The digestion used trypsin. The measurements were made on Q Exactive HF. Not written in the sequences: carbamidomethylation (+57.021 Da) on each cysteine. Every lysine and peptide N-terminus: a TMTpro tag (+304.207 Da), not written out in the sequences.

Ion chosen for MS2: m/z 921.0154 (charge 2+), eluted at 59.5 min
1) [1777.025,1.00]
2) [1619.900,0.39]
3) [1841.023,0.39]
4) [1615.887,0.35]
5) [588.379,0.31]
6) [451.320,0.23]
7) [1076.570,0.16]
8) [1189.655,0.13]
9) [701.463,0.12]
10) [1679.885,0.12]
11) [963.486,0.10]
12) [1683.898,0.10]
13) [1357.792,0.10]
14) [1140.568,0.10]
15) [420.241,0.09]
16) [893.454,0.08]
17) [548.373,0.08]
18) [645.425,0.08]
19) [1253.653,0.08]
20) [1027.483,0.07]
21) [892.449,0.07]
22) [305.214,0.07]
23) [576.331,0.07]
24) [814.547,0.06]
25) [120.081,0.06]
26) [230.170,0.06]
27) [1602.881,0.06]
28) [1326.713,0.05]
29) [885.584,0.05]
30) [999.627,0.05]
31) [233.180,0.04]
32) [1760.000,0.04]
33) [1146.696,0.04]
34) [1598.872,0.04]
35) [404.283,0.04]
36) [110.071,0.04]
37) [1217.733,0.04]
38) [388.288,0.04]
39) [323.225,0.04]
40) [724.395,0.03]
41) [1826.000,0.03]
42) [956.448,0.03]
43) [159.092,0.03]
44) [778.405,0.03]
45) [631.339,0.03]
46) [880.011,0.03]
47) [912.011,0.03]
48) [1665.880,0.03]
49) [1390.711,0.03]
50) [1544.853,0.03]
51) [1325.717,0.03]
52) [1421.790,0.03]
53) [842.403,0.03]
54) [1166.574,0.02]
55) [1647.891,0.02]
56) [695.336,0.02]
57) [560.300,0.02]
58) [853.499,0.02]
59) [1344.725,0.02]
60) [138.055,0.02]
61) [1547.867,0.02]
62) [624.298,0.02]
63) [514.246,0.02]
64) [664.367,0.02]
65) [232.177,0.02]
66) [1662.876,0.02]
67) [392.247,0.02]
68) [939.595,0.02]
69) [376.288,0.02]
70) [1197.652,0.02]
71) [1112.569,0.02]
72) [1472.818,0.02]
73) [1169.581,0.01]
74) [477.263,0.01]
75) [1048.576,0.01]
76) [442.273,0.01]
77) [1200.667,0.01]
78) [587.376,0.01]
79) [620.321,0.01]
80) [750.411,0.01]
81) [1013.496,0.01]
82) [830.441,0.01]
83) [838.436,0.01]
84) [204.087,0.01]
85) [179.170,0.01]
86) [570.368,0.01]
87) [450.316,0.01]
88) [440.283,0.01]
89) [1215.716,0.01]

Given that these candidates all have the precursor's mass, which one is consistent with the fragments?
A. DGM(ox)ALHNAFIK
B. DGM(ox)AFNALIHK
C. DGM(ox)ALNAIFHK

It is B, DGM(ox)AFNALIHK.

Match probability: 0.99
Peak labels:
ion	m/z
p	1841.023
y2	588.379
y1	451.320
b8-CH4SO	1076.570
b9-CH4SO	1189.655
y3	701.463
b7-CH4SO	963.486
y10-CH4SO	1357.792
b8	1140.568
b1	420.241
b6-CH4SO isotope	893.454
b9	1253.653
b7	1027.483
b6-CH4SO	892.449
tag ion	305.214
y4	814.547
immonium F	120.081
b10-CH4SO	1326.713
y5	885.584
y6	999.627
y7	1146.696
immonium H	110.071
y8	1217.733
b6	956.448
b5-CH4SO	778.405
b4-CH4SO	631.339
p-H2O++	912.011
b10	1390.711
y10	1421.790
b5	842.403
b4	695.336
b3-CH4SO	560.300
b3	624.298
a1	392.247
a8	1112.569
b2	477.263
y2-H2O	570.368